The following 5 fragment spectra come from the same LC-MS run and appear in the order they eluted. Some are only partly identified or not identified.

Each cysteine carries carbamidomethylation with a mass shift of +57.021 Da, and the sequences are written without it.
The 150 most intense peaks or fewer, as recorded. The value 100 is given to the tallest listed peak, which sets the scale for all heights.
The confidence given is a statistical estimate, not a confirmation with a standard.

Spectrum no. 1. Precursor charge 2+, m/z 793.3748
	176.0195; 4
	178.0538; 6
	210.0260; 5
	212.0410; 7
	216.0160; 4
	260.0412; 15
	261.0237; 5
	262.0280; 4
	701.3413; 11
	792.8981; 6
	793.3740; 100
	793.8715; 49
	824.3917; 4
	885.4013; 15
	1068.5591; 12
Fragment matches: y7 (701.34), b8 (885.40), precursor++ (793.37), precursor++ M+1 (793.87)
Interpretation: NRLEAEGDGPMGPSR
Confidence: possible, 60%
Other contenders: none

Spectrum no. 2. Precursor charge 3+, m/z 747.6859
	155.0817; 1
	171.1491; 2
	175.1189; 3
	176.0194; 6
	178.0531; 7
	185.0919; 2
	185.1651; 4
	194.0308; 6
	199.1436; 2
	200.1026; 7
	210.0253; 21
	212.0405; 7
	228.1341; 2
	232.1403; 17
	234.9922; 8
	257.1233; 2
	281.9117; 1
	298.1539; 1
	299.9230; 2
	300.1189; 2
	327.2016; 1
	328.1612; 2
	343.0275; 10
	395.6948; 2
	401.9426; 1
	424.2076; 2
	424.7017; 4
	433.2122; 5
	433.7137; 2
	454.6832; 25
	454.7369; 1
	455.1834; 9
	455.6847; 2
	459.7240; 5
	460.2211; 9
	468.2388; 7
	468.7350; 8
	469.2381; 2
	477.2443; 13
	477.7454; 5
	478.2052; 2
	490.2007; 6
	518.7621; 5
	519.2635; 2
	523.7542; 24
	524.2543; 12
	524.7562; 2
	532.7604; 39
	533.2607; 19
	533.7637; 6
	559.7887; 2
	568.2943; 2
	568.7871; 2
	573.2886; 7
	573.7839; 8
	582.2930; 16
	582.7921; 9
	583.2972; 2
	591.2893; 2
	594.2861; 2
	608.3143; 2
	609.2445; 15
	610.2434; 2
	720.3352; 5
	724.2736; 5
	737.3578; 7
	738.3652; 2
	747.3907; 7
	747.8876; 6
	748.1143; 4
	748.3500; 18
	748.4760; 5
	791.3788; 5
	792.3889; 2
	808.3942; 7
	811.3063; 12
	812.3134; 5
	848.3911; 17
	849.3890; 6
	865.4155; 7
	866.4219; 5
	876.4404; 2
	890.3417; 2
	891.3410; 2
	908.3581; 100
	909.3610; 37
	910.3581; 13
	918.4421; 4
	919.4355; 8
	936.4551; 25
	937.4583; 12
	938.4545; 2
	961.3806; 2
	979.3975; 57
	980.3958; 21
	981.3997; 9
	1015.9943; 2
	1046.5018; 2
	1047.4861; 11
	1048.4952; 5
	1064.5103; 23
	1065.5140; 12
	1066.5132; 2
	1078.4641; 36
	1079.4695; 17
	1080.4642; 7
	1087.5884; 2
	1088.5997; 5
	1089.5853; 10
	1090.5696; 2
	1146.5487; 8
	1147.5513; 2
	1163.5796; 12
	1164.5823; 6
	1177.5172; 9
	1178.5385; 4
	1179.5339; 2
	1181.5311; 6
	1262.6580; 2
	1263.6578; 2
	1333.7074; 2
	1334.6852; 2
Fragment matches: y1 +R (175.12), y2 +G (232.14), y4 +MD (478.21), y5 +M (609.24), y6 +D (724.27), y7 +S (811.31), y8 +P (908.36), y8++ (454.68), y9 +A (979.40), y9++ (490.20), y10 +V (1078.46), b2 +QA (200.10), b6 (608.31), b7 +E (737.36), b8 +A (808.39), b9 +G (865.42), b9++ (433.21), b10 +A (936.46), b10++ (468.74), b11 +Q (1064.51), b11++ (532.76), b12 +V (1163.58), b12++ (582.29), b13 +V (1262.66), y8-H2O (890.34), y8-NH3 (891.34), y9-H2O (961.38), b6-NH3 (591.29), b7-NH3 (720.34), b8-H2O++ (395.69), b9-NH3 (848.39), b9-H2O++ (424.21), b9-NH3++ (424.70), b10-H2O (918.44), b10-H2O++ (459.72), b10-NH3++ (460.22), b11-H2O (1046.50), b11-NH3 (1047.49), b11-H2O++ (523.75), b12-NH3 (1146.55), b12-H2O++ (573.29), b12-NH3++ (573.78), int VV-CO (171.15), int PS (185.09), int VV (199.14), int QV (228.13), int GAQ (257.12), int PSD (300.12), int QVV (327.20), int AGAQ (328.16), b9++ M+1 (433.71), y8++ M+1 (455.18), y8++ M+2 (455.68), b10++ M+1 (469.24), b11-H2O++ M+1 (524.25), b11-H2O++ M+2 (524.76), b11++ M+1 (533.26), b11++ M+2 (533.76), b12++ M+1 (582.79), b12++ M+2 (583.30), y5 M+1 (610.24), b7 M+1 (738.37), y7 M+1 (812.31), b9-NH3 M+1 (849.39), b9 M+1 (866.42), y8 M+1 (909.36), y8 M+2 (910.36), b10 M+1 (937.46), b10 M+2 (938.45), y9 M+1 (980.40), y9 M+2 (981.40), b11-NH3 M+1 (1048.50), b11 M+1 (1065.51), b11 M+2 (1066.51), y10 M+1 (1079.47), y10 M+2 (1080.46), b12-NH3 M+1 (1147.55), b12 M+1 (1164.58), b13 M+1 (1263.66)
Interpretation: QALSHAEAGAQVVAPSDMMDGR
Confidence: confident, 99%
Other contenders: none

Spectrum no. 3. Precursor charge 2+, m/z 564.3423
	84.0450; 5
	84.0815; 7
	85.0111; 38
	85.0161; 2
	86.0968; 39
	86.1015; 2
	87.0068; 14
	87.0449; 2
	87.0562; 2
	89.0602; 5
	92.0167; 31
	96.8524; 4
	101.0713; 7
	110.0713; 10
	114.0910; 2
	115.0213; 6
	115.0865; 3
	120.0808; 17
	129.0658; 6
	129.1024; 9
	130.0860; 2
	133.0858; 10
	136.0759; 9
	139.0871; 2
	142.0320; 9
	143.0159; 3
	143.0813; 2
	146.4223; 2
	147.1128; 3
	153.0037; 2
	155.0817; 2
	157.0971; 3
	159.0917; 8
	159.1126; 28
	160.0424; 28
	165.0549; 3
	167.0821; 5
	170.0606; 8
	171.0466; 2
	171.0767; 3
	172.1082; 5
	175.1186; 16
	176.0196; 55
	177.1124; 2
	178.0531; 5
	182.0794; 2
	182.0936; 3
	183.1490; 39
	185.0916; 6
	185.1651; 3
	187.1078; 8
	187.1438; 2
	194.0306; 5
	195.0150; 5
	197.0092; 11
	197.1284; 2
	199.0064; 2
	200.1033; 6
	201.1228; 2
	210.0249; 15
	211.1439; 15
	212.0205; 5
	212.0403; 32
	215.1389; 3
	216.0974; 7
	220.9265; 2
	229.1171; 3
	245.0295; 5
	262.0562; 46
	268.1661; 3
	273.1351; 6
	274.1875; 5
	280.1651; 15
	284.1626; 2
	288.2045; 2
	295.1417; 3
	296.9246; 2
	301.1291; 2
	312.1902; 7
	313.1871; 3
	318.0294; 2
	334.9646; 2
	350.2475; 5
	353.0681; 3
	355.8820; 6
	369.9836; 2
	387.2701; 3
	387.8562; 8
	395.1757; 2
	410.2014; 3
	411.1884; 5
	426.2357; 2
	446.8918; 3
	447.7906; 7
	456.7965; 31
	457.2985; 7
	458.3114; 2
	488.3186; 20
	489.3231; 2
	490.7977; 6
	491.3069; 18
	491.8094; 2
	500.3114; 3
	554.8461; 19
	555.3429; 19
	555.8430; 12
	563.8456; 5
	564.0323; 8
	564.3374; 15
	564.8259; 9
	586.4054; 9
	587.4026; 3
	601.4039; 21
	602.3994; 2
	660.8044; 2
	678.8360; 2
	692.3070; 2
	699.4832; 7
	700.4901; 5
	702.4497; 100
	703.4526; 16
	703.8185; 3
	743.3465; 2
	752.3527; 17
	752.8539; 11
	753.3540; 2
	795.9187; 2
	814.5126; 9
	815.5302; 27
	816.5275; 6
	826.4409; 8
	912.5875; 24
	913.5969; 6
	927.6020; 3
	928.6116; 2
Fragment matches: y1 +R (175.12), y2 +V (274.19), y3 +I (387.27), y4 +T (488.32), y5 +L (601.40), y6 +T (702.45), y7 +I (815.53), y8 +P (912.59), y8++ (456.80), y9++ +S (500.31), b2 +AG (129.07), b3 +S (216.10), b5 +PI (426.24), y8-H2O++ (447.79), y9-H2O++ (491.31), b4-H2O (295.14), a2 (101.07), int PIT (312.19), immonium L/I (86.10), y8++ M+1 (457.30), y4 M+1 (489.32), y9-H2O++ M+1 (491.81), y6 M+1 (703.45), y7 M+1 (816.53), y8 M+1 (913.60)
Interpretation: AGSPITLTIVR
Confidence: confident, 99%
Other contenders: none

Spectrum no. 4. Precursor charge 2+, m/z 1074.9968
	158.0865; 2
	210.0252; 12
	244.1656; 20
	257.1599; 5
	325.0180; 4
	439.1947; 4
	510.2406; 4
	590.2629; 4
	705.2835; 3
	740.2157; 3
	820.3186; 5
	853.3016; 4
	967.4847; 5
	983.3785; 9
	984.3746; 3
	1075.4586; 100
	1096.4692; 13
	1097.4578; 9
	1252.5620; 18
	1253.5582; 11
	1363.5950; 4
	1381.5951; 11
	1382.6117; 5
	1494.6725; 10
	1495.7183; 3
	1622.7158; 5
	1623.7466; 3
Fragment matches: y2 +PK (244.17), y5 +ACD (590.26), y6 +D (705.28), y7 +D (820.32), y8 +Y (983.38), y9 +I (1096.47), y11 +GV (1252.56), y12 +E (1381.60), y13 +L (1494.67), y14 +Q (1622.72), y12-H2O (1363.60), b6-NH3 (439.19), b7-NH3 (510.24), y8 M+1 (984.37), y11 M+1 (1253.56)
Interpretation: AGGVNGAQLEGVIYDDACDPK
Confidence: confident, 99%
Other contenders: none

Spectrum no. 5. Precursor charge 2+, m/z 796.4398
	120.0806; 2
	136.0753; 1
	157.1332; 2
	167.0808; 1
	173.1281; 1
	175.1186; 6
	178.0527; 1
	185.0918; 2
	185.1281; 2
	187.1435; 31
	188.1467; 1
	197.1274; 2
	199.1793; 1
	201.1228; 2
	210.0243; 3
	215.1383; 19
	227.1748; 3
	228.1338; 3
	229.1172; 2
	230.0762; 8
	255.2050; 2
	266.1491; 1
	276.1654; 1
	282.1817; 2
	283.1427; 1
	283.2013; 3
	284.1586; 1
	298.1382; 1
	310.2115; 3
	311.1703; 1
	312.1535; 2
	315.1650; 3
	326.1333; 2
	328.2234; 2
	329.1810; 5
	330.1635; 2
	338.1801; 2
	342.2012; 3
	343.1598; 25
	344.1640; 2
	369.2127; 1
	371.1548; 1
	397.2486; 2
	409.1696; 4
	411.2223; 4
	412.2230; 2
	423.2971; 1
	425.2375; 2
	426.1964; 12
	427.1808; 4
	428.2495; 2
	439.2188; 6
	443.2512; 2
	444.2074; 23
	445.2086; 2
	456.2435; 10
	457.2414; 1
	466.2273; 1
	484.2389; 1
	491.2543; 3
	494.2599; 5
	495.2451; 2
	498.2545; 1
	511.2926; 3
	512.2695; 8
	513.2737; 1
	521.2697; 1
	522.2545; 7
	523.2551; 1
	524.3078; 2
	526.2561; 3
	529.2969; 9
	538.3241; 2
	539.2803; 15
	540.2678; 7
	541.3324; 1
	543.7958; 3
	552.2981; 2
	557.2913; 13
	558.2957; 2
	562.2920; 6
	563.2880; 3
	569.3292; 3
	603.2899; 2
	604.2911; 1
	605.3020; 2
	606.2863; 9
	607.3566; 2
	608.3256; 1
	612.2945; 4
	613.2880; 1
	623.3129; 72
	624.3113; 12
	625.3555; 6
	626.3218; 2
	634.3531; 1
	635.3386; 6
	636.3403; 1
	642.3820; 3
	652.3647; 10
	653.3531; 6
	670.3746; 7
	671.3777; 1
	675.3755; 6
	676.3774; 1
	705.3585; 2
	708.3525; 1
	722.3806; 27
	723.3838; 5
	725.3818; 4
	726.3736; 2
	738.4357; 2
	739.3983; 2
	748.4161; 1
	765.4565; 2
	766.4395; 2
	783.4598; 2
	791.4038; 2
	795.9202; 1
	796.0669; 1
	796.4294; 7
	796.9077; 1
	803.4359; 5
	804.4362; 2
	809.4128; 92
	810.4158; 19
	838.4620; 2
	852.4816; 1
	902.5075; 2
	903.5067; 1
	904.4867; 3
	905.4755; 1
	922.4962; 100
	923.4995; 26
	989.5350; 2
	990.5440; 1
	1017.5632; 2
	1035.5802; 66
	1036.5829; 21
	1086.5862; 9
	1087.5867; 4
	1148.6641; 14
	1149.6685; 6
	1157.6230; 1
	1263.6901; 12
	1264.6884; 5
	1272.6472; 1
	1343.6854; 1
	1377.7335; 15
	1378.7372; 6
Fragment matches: y1 +R (175.12), y2 +Y (338.18), y4 +ST (526.26), y5 +P (623.31), y6 +V (722.38), y7 +S (809.41), y8 +L (922.50), y9 +L (1035.58), y10 +L (1148.66), y11 +D (1263.69), y12 +N (1377.73), b2 +TL (215.14), b3 +N (329.18), b4 +D (444.21), b5 +L (557.29), b6 +L (670.37), b7 +L (783.46), y5-H2O (605.30), y5-NH3 (606.29), y6-NH3 (705.36), y7-H2O (791.40), y8-H2O (904.49), y8-NH3 (905.48), y9-H2O (1017.56), b2-H2O (197.13), b3-H2O (311.17), b3-NH3 (312.15), b4-H2O (426.20), b4-NH3 (427.18), b5-H2O (539.28), b5-NH3 (540.27), b6-H2O (652.36), b6-NH3 (653.35), b7-NH3 (766.44), b8-H2O (852.48), a2 (187.14), a5 (529.30), a6 (642.38), int PS-H2O (167.08), int LS-CO (173.13), int PS (185.09), int LL-CO (199.18), int LS (201.12), int LL (227.17), int LN (228.13), int DL (229.12), int ND (230.08), int SVP-H2O (266.15), int SVP (284.16), int DLL (342.20), int LND (343.16), int LNDL (456.24), immonium Y (136.08), a2 M+1 (188.15), int LND M+1 (344.16), b4 M+1 (445.21), b5 M+1 (558.30), y5 M+1 (624.31), b6 M+1 (671.38), y6 M+1 (723.38), y7 M+1 (810.42), y8 M+1 (923.50), y9 M+1 (1036.58), y10 M+1 (1149.67), y11 M+1 (1264.69), y12 M+1 (1378.74)
Interpretation: TLNDLLLSVPSTYR
Confidence: confident, 99%
Other contenders: none

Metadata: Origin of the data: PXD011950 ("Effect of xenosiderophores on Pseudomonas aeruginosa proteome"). Sample source (organism): Pseudomonas aeruginosa PAO1. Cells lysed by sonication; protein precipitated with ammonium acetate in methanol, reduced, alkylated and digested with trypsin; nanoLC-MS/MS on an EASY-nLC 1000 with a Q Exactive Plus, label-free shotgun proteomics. Sample details: strain: PAO1; material: cell lysate; medium: iron-starvation medium. The peptides come from proteins digested with trypsin.